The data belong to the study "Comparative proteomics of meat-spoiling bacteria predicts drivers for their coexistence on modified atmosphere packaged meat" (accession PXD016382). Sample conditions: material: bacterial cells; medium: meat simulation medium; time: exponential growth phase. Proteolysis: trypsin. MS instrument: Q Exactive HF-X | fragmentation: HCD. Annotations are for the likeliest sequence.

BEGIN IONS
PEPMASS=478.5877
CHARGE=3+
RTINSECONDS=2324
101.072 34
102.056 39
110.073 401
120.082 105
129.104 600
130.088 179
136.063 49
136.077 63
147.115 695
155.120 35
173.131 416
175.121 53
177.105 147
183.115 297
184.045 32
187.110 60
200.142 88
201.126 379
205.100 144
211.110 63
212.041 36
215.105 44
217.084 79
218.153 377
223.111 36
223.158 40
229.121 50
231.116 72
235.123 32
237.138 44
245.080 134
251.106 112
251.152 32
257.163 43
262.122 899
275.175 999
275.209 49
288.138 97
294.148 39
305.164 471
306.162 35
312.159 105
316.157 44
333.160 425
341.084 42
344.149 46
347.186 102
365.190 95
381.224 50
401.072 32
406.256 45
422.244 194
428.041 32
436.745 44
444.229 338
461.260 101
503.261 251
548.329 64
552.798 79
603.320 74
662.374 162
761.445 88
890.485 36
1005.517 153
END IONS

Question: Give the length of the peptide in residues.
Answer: Length: 13 residues.

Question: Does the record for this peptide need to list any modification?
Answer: No, nothing to report.

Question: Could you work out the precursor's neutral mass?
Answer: By the relation M = (m/z − 1.00728) × 3, M is 1432.741 Da.

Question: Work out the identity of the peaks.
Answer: 147.115 -> y1 | 275.209 -> y2 | 406.256 -> y3 | 548.329 -> y5 | 662.374 -> y6 | 761.445 -> y7 | 381.224 -> y7++ | 890.485 -> y8 | 1005.517 -> y9 | 503.261 -> y9++ | 552.798 -> y10++ | 603.320 -> y11++ | 229.121 -> b2 | 129.104 -> y1-H2O | 130.088 -> y1-NH3 | 436.745 -> y8-H2O++ | 211.110 -> b2-H2O | 312.159 -> b3-H2O | 102.056 -> a1 | 201.126 -> a2 | 344.149 -> int(VDE)

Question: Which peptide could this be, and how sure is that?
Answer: EVTVDEVNAAMKK 0.99

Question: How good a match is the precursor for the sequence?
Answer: With a calculated m/z of 478.5817, the error comes to +12.6 ppm.